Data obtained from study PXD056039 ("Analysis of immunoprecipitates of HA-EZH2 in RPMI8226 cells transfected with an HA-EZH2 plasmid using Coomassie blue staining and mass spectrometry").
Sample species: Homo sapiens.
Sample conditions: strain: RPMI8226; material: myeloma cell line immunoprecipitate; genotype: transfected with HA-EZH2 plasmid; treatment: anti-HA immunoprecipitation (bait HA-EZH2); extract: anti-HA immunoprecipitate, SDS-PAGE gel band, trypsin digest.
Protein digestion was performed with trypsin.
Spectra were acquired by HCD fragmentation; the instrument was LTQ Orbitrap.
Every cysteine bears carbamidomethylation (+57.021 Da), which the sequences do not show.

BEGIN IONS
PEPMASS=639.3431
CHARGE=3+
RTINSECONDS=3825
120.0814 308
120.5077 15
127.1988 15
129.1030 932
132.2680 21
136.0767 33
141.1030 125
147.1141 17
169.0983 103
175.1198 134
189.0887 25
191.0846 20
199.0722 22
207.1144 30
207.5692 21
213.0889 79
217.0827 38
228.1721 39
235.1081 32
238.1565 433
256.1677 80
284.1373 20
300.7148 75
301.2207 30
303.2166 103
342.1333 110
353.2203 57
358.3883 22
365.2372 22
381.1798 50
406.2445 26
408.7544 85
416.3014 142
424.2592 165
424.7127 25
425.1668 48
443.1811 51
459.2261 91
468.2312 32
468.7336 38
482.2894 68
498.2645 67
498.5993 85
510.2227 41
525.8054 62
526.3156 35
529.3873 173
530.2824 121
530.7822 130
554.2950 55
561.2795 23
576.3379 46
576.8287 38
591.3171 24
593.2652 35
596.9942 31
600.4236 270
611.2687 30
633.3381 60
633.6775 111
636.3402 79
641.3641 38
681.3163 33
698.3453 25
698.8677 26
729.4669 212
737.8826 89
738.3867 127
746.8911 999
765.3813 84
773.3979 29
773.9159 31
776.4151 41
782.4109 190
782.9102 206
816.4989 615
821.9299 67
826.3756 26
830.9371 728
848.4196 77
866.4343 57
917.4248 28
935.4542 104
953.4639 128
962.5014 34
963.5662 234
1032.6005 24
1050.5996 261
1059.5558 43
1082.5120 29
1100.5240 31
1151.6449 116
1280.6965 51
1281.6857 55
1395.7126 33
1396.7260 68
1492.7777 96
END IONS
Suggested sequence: (fo)-VKPAPDETSFSEALLKR [0.90]
Modified residues: formylation on the N-terminus | Calculated monoisotopic mass: 1915.0051 Da | Share of listed intensity explained: 77% | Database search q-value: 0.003 | Taxon: Homo sapiens | Precursor neutral mass: 1915.007 Da
Assigned peaks: [(120.0814, "imm(F)"), (141.1030, "int. PA-CO"), (169.0983, "int. PA"), (175.1198, "y1"), (189.0887, "int. TS"), (199.0722, "int. SE-H2O"), (207.1144, "int. SF-CO"), (213.0889, "int. PD"), (217.0827, "int. SE"), (228.1721, "a2"), (235.1081, "int. SF"), (238.1565, "b2-H2O"), (256.1677, "b2"), (300.7148, "y5²⁺"), (303.2166, "y2"), (342.1333, "int. PDE"), (353.2203, "b3"), (365.2372, "y6²⁺"), (381.1798, "int. PAPD"), (406.2445, "b4-H2O"), (408.7544, "y7²⁺"), (416.3014, "y3"), (424.2592, "b4"), (424.7127, "b8-H2O²⁺"), (443.1811, "int. PDET"), (468.2312, "b9-H2O²⁺"), (482.2894, "y8²⁺"), (510.2227, "int. PAPDE"), (525.8054, "y9²⁺"), (529.3873, "y4"), (554.2950, "y15³⁺"), (596.9942, "y16³⁺"), (600.4236, "y5"), (611.2687, "int. PAPDET"), (633.3381, "p-H2O³⁺"), (633.6775, "p-NH3³⁺"), (636.3402, "b6"), (729.4669, "y6"), (737.8826, "y13-H2O²⁺"), (738.3867, "y13-H2O²⁺ isotope"), (746.8911, "y13²⁺"), (765.3813, "b7"), (773.3979, "y14-H2O²⁺"), (782.4109, "y14²⁺"), (782.9102, "y14²⁺ isotope"), (816.4989, "y7"), (821.9299, "y15-H2O²⁺"), (830.9371, "y15²⁺"), (848.4196, "b8-H2O"), (866.4343, "b8"), (935.4542, "b9-H2O"), (953.4639, "b9"), (963.5662, "y8"), (1032.6005, "y9-H2O"), (1050.5996, "y9"), (1082.5120, "b10-H2O"), (1100.5240, "b10"), (1151.6449, "y10"), (1280.6965, "y11"), (1395.7126, "y12"), (1492.7777, "y13")]